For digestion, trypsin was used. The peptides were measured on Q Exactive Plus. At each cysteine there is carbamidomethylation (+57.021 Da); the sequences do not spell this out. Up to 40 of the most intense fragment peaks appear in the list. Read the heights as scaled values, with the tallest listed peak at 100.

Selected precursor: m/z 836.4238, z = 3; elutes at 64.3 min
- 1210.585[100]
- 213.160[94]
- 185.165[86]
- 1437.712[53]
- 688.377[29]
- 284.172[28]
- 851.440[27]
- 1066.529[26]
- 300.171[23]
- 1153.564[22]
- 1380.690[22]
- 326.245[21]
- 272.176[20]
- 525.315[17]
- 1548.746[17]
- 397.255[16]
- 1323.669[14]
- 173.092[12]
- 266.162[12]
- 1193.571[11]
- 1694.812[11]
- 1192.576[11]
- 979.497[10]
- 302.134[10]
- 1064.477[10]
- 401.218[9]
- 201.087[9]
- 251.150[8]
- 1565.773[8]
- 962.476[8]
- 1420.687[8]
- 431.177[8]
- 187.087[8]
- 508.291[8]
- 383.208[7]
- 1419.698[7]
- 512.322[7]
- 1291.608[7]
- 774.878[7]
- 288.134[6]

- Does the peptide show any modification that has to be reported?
  No, none.

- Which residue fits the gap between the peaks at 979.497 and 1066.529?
  The gap amounts to 87.032; the matching residue is serine (S) at residue mass 87.032.

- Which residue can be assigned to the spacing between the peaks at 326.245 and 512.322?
  The residue matching the gap of 186.077 is tryptophan (W), residue mass 186.079.

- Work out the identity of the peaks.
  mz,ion
284.172,y2
397.255,y3
525.315,y4
688.377,y5
851.440,y6
979.497,y7
1066.529,y8
1153.564,y9
1210.585,y10
1323.669,y11
1380.690,y12
1437.712,y13
1565.773,y14
1694.812,y15
213.160,b2
326.245,b3
512.322,b4
266.162,y2-H2O
508.291,y4-NH3
962.476,y7-NH3
1192.576,y10-H2O
1419.698,y13-H2O
1420.687,y13-NH3
1548.746,y14-NH3
774.878,y14-NH3(2+)
185.165,a2
173.092,internal-TA
201.087,internal-AE
251.150,internal-LH
272.176,internal-LW-CO
288.134,internal-WT
300.171,internal-LW
302.134,internal-TAE
383.208,internal-LWT-H2O
401.218,internal-LWT
431.177,internal-TAEE
1193.571,y10-H2O iso1

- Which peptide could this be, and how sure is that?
  * LVLWTAEEQGGIGSSQYYQLHK, secure

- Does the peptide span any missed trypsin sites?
  There are none.

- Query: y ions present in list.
  y2, y3, y4, y5, y6, y7, y8, y9, y10, y11, y12, y13, y14 and y15.